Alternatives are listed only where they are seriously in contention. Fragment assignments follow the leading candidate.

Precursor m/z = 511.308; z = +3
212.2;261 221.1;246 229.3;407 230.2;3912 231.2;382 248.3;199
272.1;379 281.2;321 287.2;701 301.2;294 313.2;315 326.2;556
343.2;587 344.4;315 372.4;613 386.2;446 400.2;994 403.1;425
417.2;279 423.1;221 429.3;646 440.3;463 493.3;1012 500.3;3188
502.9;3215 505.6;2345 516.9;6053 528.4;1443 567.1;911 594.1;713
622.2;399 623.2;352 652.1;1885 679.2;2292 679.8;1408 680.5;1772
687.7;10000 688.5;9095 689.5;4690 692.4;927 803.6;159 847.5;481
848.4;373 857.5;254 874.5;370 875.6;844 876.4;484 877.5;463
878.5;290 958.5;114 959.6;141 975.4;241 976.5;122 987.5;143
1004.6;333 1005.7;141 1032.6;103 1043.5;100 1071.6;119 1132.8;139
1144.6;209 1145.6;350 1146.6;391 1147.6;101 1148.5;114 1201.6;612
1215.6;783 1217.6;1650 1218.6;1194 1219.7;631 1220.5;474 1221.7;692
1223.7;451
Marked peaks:
403.1	y(4)
857.5	y(6)
429.3	y(6)++
1004.6	y(7)
502.9	y(7)++
567.1	y(8)++
287.2	b(1)
400.2	b(2)
528.4	b(3)
516.9	b(5)++
594.1	b(7)++
679.2	b(9)++
272.1	y(2)-NH3
386.2	y(4)-NH3
372.4	a(2)
500.3	y(5) or a(3)
505.6	parent-H2O+++
1005.7	y(7) 13C
Potential peptides:
1. [+229.1629]-GLQFK[+229.1629]PGGNR (99%)
PTMs: a TMT 6/10/11-plex tag on the N-terminus and a TMT 6/10/11-plex tag on K5
Chemical formula: C63[13C]8H116N18[15N]2O17
Calculated monoisotopic mass: 1530.9036 Da
Precursor neutral mass: 1530.902 Da
Order not fixed by the main ion series: G8-N9

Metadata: The material is from Mus musculus. Cleavage enzyme: trypsin. These spectra were measured on Orbitrap Eclipse. Fragment masses are of low resolution, good to about 0.5 m/z.